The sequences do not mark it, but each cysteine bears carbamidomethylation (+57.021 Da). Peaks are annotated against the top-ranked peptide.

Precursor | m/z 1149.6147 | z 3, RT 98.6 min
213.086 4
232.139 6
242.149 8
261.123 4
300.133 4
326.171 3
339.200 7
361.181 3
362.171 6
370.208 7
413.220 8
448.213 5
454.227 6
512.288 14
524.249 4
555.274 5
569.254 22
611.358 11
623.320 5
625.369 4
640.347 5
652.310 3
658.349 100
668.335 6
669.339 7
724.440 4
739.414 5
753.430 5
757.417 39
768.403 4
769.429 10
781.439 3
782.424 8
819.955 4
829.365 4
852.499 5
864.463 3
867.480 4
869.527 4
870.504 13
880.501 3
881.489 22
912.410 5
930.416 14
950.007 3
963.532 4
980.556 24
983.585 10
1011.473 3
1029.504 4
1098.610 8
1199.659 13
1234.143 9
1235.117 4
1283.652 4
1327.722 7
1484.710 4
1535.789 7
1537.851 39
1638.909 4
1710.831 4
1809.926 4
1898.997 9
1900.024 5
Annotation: {"213.086": "internal-PD", "232.139": "y2", "242.149": "b2", "261.123": "internal-PY", "326.171": "internal-PDI", "339.200": "internal-PLQ", "361.181": "y3", "362.171": "internal-PYT", "370.208": "b3", "413.220": "internal-PAML", "448.213": "y4", "454.227": "internal-PDIQ", "512.288": "internal-PAMLV", "555.274": "internal-PLQTD", "569.254": "internal-PDIQD", "611.358": "internal-PAMLVV", "652.310": "b6-NH3", "658.349": "y6", "669.339": "b6", "739.414": "y7-H2O", "757.417": "y7", "769.429": "y14²⁺", "782.424": "b7", "819.955": "y15²⁺", "864.463": "b8-NH3", "870.504": "y8", "881.489": "b8", "950.007": "y17²⁺", "963.532": "b9-NH3", "980.556": "b9", "983.585": "y9", "1098.610": "y10", "1199.659": "y11", "1234.143": "y22²⁺", "1327.722": "y12", "1537.851": "y14", "1638.909": "y15"}
Peptide: LQQPAMLVVPDIQDPYTPLQTDLIVPLSEGR - very high, 99%
Mods: none; Chemical formula: C155H252N38O48S; Error: +1.6 ppm; Bond coverage: 19 of 30; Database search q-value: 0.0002; Taxon: Marchantia polymorpha

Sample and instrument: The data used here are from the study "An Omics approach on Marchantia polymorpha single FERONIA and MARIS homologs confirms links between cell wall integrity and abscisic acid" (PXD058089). The specimen is from Marchantia polymorpha. The sample: run type: fraction series; material: thallus with rhizoids; pooled conditions: Tak-1, Tak-2, Mpfer-1, Mpmri-1; extract: strong cation exchange fractionation; fraction: SCX fraction 5. Cleavage enzyme: trypsin. Acquisition details: instrument Q Exactive Plus, fragmentation HCD.